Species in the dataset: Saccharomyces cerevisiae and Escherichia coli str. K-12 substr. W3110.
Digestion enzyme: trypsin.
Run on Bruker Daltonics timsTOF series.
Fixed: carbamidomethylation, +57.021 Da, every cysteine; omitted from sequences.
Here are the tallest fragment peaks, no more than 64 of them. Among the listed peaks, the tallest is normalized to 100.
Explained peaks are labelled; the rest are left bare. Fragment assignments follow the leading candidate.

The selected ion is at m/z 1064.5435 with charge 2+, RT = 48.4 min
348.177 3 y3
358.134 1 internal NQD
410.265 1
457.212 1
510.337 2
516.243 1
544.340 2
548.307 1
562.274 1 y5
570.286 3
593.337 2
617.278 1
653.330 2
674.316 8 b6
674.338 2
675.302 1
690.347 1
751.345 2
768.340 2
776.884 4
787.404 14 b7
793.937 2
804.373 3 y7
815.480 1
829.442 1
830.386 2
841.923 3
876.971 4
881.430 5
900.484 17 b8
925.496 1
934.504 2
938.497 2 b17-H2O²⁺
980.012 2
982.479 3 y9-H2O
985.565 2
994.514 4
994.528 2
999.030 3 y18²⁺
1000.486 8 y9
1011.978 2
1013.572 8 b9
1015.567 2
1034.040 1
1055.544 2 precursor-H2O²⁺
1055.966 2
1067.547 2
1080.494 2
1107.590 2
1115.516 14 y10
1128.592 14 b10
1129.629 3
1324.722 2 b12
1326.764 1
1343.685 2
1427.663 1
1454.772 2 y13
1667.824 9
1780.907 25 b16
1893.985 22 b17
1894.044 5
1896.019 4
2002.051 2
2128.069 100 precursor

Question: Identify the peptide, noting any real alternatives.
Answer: MKDDAIIILDPVNQDVITD [0.99]

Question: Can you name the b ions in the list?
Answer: b6, b7, b8, b9, b10, b12, b16 and b17.

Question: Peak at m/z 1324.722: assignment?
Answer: Peak at m/z 1324.722, assigned b12: the first 12 residues (MKDDAIIILDPV), charge 1+.